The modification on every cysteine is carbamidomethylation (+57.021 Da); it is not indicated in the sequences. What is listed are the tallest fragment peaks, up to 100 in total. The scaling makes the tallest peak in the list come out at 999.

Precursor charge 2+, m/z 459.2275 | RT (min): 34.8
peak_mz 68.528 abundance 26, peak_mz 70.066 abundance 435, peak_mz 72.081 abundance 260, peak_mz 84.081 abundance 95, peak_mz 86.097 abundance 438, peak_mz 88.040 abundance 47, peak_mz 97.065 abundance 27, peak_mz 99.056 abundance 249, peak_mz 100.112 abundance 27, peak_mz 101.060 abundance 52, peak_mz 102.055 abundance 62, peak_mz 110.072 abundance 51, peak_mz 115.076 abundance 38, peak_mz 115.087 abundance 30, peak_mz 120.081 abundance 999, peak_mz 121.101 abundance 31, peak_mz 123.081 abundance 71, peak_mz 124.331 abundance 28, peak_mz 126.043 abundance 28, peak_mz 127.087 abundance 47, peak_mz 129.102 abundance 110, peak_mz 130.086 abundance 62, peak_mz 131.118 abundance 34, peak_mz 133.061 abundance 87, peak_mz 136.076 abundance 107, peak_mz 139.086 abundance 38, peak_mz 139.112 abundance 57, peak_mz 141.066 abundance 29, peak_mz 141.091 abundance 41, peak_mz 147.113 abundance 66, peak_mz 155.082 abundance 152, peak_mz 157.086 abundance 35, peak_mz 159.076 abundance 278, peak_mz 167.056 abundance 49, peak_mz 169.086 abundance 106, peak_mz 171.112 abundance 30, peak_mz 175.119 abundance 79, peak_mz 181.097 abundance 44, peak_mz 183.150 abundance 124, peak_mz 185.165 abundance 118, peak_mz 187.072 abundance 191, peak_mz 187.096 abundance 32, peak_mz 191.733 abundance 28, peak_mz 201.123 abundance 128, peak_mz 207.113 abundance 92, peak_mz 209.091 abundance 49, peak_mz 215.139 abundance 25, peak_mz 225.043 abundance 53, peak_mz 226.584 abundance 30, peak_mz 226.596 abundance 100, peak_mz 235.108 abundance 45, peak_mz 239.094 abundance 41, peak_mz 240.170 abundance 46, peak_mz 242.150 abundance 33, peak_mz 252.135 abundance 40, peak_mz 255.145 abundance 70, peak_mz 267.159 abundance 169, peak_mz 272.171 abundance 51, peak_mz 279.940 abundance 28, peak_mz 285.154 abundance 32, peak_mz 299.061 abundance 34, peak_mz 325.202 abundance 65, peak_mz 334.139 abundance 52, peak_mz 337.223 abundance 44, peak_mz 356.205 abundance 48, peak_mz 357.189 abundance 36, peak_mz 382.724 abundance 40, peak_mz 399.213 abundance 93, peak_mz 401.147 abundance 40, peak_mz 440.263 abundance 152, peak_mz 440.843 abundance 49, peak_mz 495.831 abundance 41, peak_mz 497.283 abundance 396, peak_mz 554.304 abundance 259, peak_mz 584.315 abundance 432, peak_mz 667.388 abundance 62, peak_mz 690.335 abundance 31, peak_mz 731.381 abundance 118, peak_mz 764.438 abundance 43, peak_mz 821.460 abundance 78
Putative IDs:
1. DAFSGPAPR | 0.99
Modified residues: none | Precursor error: +0.2 ppm | Share of listed intensity explained: 45% | Backbone bonds with an ion: 6 of 8
Peak annotations:
imm P	70.07
a1	88.04
imm F	120.08
internal GP-CO	127.09
internal GP	155.08
a2	159.08
y1	175.12
b2	187.07
internal FS-CO	207.11
internal FS	235.11
y2-NH3	255.15
y2	272.17
b3	334.14
y7-H2O++	357.19
y4	440.26
y5	497.28
y6	584.32
y7	731.38

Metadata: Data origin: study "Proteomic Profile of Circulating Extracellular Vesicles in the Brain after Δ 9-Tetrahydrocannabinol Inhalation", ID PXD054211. Organism: Rattus norvegicus. The study asks whether inhaled delta-9-tetrahydrocannabinol (THC) changes the protein cargo of extracellular vesicles circulating in rat cerebrospinal fluid. Male and female rats received acute (single 1 h session) or chronic (14 days) aerosolized THC or vehicle; CSF from 3 rats of the same sex and treatment was pooled per sample and EVs were analysed by label-free proteomics. Sample details: strain: Wistar; material: cerebrospinal fluid extracellular vesicles; extract: size-exclusion EV isolation, RIPA lysis, tryptic digest. The enzyme used for digestion was trypsin. The instrument in this experiment was Q Exactive HF-X.